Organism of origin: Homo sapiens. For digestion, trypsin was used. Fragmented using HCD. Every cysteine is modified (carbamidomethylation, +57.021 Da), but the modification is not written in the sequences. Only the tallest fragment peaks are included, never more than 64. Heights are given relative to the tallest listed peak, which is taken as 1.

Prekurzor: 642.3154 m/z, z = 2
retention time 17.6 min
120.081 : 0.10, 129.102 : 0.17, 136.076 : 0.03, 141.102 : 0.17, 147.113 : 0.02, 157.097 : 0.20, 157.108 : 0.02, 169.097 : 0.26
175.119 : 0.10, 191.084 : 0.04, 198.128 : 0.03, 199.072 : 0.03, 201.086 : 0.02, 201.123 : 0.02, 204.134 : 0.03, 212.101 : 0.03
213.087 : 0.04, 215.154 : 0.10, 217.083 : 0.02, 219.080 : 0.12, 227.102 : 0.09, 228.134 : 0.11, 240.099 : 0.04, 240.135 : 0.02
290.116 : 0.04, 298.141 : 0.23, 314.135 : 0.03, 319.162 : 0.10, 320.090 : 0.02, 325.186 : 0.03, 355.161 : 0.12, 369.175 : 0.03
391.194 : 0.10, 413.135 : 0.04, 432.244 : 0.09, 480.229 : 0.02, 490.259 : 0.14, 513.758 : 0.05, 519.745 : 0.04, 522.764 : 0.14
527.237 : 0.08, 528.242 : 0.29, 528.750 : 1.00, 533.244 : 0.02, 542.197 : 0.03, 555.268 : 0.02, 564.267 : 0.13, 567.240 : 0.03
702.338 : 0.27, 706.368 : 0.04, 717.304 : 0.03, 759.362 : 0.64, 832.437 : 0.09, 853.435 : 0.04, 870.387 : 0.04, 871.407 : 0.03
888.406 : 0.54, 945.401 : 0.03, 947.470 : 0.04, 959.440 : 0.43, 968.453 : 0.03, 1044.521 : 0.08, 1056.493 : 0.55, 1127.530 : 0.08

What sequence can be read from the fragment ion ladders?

Precursor: m/z 642.3154; charge: 2+; neutral mass: 1282.616 Da.

y ions read from the C-terminal end; the starting point is water plus a proton (19.018):
y1 175.119: +156.101 = R
y3 391.194: +216.075 = possibly D + T, or E + S (order not shown)
y4 490.259: +99.065 = V
y6 702.338: +212.079 = possibly D + P (order not shown)
y7 759.362: +57.024 = G
y8 888.406: +129.044 = E
y9 959.440: +71.034 = A
y10 1056.493: +97.053 = P
y11 1127.530: +71.037 = A
Between the last y ion and the whole peptide (MH+): 156.09 = possibly R, or G + V (order not shown)

b ions, from the N-terminus, starting at a proton (1.007):
b(n) 157.097: +156.090 = possibly R, or G + V (order not shown)
b(n) 228.134: +71.037 = A
b(n) 325.186: +97.052 = P

Together the steps give {156.090}APAEG{212.079}V{216.075}R, with each open stretch written as its mass.

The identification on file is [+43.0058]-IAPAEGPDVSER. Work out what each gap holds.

The gap of 156.090 is [+43.0058]-I, calculated 156.090.
The gap of 212.079 is PD, calculated 212.080.
The gap of 216.075 is SE, calculated 216.075.
The whole peptide comes to 1282.615 Da, against 1282.616 measured.

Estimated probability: 0.99
Peak labels:
* 129.102 = a1
* 141.102 = int. AP-CO
* 157.097 = b1
* 157.108 = y1-H2O
* 169.097 = int. AP
* 175.119 = y1
* 199.072 = int. SE-H2O
* 201.086 = int. AE
* 213.087 = int. PD
* 217.083 = int. SE
* 228.134 = b2
* 240.135 = int. APA
* 298.141 = int. PAE
* 325.186 = b3
* 355.161 = int. PAEG
* 369.175 = int. APAE
* 391.194 = y3
* 480.229 = y9^2
* 490.259 = y4
* 519.745 = y10-H2O^2
* 528.750 = y10^2
* 555.268 = y11-H2O^2
* 564.267 = y11^2
* 567.240 = int. PAEGPD
* 702.338 = y6
* 759.362 = y7
* 870.387 = y8-H2O
* 888.406 = y8
* 959.440 = y9
* 1056.493 = y10
* 1127.530 = y11